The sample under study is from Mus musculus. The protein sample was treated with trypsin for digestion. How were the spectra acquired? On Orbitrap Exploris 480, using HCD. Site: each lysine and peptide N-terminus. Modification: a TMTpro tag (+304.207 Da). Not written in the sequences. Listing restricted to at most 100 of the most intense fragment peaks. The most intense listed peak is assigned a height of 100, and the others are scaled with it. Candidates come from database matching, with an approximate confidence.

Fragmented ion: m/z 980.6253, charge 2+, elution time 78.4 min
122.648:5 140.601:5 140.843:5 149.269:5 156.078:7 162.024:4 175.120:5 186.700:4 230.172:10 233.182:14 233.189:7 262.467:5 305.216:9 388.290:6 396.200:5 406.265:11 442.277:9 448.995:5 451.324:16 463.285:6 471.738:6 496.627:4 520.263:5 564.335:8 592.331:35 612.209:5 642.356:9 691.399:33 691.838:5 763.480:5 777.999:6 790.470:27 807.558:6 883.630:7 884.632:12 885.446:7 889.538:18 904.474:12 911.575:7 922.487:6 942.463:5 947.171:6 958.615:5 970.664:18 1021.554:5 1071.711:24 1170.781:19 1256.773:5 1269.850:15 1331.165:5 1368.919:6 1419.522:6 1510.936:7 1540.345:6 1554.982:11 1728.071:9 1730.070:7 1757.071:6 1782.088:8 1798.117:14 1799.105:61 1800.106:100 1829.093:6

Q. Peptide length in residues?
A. Its length is 10 residues.

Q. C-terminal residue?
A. The residue is lysine (K).

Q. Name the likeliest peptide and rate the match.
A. TGEVVVTSKK, firm, 99%

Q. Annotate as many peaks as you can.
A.
305.216,whole tag
406.265,b1+
451.324,y1+
463.285,b2+
564.335,a3+
592.331,b3+
691.399,b4+
777.999,y9++
790.470,b5+
883.630,y2+
889.538,b6+
970.664,y3+
1071.711,y4+
1170.781,y5+
1269.850,y6+
1368.919,y7+
1554.982,y9+

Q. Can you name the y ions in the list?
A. y1, y2, y3, y4, y5, y6, y7 and y9.